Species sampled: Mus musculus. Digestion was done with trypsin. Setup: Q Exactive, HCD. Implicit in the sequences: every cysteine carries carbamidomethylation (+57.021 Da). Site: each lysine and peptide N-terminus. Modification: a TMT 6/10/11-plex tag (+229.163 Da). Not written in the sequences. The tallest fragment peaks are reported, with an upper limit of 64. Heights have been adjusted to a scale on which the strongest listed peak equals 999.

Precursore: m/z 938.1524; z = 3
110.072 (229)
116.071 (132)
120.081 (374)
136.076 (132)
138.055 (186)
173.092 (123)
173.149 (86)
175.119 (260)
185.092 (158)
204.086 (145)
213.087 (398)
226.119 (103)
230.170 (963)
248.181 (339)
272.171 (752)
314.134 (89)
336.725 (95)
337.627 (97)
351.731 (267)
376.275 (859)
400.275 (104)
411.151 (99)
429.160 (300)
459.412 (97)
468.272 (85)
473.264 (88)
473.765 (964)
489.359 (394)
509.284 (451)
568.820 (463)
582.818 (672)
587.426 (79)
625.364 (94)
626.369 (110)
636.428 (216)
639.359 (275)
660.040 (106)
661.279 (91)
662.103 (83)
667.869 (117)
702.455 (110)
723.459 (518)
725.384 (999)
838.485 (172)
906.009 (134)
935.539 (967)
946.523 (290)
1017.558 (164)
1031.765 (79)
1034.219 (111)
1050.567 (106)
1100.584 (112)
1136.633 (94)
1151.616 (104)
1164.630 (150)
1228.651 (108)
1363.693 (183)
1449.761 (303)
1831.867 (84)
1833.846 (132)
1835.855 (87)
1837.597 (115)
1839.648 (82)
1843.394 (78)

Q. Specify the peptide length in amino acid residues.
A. A total of 19 residues.

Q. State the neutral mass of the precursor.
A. It comes to 2811.435 Da, via (m/z − 1.00728) × 3.

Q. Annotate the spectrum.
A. 376.275 y(1), 489.359 y(2), 636.428 y(3), 723.459 y(4), 838.485 y(5), 935.539 y(6), 468.272 y(6)^2, 1050.567 y(7), 1151.616 y(8), 1363.693 y(10), 587.426 b(1), 702.455 b(2), 351.731 b(2)^2, 946.523 b(4), 473.765 b(4)^2, 1017.558 b(5), 509.284 b(5)^2, 1164.630 b(6), 582.818 b(6)^2, 639.359 b(7)^2, 667.869 b(8)^2, 1449.761 b(9), 725.384 b(9)^2, 1136.633 a(6), 185.092 internal DP-CO, 213.087 internal DP, 314.134 internal PDT, 429.160 internal DPDT, 120.081 imm(F), 230.170 cleaved tag

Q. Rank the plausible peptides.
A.
- KDEDAFLGDPDTDPDSFLK (99%)

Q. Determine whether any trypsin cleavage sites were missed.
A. 1 missed: after K1.

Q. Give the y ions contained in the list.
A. y1, y2, y3, y4, y5, y6, y7, y8 and y10.

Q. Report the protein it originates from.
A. Glutathione hydrolase 7 (Ggt7, Q99JP7), residues 45 to 63.

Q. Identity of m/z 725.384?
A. You are looking at b(9)^2 at m/z 725.384, which corresponds to the first 9 residues (KDEDAFLGD), charge 2+.